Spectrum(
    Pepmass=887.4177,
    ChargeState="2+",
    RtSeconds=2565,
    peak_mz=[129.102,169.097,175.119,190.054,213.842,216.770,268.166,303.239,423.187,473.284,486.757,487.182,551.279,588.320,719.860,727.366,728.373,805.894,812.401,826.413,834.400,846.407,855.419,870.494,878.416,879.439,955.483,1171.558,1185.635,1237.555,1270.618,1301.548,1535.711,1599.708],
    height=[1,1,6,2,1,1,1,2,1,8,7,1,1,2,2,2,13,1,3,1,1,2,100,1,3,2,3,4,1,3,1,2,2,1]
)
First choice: (ac)-M(ox)EPAVSEPMRDQVAR (prob. 0.99)
Modified residues: acetylation on the N-terminus and oxidation on M1
Formula: C72H120N22O26S2
Error: +1.3 ppm
Bond coverage: 7 of 14
Source protein: Sterol-4-alpha-carboxylate 3-dehydrogenase, decarboxylating (NSDHL, Q15738)
Residues: 1-15
Organism: Homo sapiens
Order not fixed by the main ion series: P3-A4, V5-S6, P8-D11, Q12-A14
Annotation: 175.119 y_1, 473.284 y_4, 486.757 y_8++, 551.279 y_9++, 728.373 y_13++, 190.054 b_1, 487.182 b_4, 1301.548 b_11, 1599.708 b_14, 955.483 y_8-NH3, 1171.558 y_10-NH3, 1270.618 y_11-NH3, 719.860 y_13-NH3++, 423.187 b_4-CH4SO, 1237.555 b_11-CH4SO, 1535.711 b_14-CH4SO, 855.419 parent-CH4SO++, 878.416 parent-H2O++, 268.166 internal-PAV

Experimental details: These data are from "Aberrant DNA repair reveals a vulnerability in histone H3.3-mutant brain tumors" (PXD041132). organism=Homo sapiens. The sample: strain: U2OS; material: cells (histone gel bands from total extract). The sample was digested using trypsin. Instrument: Q Exactive HF (fragmentation by HCD).